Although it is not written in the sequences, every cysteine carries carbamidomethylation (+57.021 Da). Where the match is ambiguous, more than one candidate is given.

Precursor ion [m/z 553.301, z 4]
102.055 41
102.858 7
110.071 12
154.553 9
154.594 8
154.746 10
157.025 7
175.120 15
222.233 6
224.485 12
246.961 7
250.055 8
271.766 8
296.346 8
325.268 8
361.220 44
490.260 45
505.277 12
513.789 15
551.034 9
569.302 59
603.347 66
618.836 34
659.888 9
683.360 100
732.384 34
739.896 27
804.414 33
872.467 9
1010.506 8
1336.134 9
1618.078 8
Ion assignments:
  175.120 y1
  361.220 y3
  490.260 y4
  603.347 y5
  732.384 y6
  872.467 b8
  505.277 b9^2
  569.302 b10^2
  618.836 b11^2
  683.360 b12^2
  739.896 b13^2
  804.414 b14^2
  102.055 immonium E
  110.071 immonium H
Assignment: RTTLEASLHQVEIELESVR
Confidence in the match: 99%
Elemental formula: C94H160N28O33
Monoisotopic mass: 2209.1703 Da
Share of listed intensity explained: 77%
Cleavages seen: 10 of 18
From protein: Paramyosin (A0A2P0XJ16)

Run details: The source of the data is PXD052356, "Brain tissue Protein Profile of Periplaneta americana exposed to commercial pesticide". Sampled organism(s): Periplaneta americana. Proteome of brain tissue from American cockroaches killed by exposure to a commercial pesticide (Laxman Rekha) was profiled to identify proteins expressed under pesticide stress. A single pooled brain lysate from treated insects was analysed. Conditions of this sample: material: brain tissue; treatment: commercial pesticide (Laxman Rekha). Proteolysis was carried out with trypsin. Peptides were fragmented with HCD and the spectra were recorded on Q Exactive.